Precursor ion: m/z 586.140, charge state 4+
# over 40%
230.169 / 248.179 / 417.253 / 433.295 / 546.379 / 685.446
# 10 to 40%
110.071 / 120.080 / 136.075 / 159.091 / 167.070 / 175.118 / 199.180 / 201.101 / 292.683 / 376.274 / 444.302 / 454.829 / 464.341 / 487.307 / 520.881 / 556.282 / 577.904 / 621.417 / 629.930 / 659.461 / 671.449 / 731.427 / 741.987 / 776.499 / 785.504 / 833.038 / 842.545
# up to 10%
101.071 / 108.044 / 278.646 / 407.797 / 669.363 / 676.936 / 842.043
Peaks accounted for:
y(1) +K[TMT6plex]: 376.27
y(2) +G: 433.30
y(3) +I: 546.38
y(4) +L: 659.46
b(3)(2+) +VK[TMT6plex]K[TMT6plex]: 407.80
b(4)(2+) +L: 464.34
b(5)(2+) +I: 520.88
b(6)(2+) +N: 577.90
b(7)(2+) +S: 621.42
b(8)(2+) +Q: 685.45
b(9)(2+) +I: 741.99
b(10)(2+) +S: 785.50
b(11)(2+) +L: 842.04
y(6)-17: 842.55
b(8)-17(2+): 676.94
b(10)-18(2+): 776.50
b(11)-18(2+): 833.04
Imm-Q: 101.07
intact tag: 230.17
Peptide candidates:
  VK[TMT6plex]K[TMT6plex]LINSQISLLIGK[TMT6plex]	secure
PTMs: a TMT 6/10/11-plex tag on K2, a TMT 6/10/11-plex tag on K3 and a TMT 6/10/11-plex tag on K15
Chemical formula: C100[13C]12H200N23[15N]3O26
Bond coverage: 12 of 14
Protein: Phosphatidylinositol 4,5-bisphosphate 3-kinase catalytic subunit delta isoform (Pik3cd, O35904)
Protein positions: 109-123

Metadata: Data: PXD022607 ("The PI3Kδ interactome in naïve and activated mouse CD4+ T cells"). Material from Mus musculus was analysed. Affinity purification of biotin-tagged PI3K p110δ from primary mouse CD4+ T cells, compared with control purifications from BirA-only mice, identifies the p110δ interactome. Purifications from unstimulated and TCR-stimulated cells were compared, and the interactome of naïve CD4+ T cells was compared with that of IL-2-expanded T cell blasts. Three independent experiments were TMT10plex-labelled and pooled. Recorded for this sample: material: CD4+ T cell blasts; extract: streptavidin affinity purification; mixed: p110δ-AviTag vs control pull-down, unstimulated vs TCR-stimulated. The proteins were cleaved with trypsin. For these measurements the instrument was Q Exactive Plus and fragmentation was done by HCD.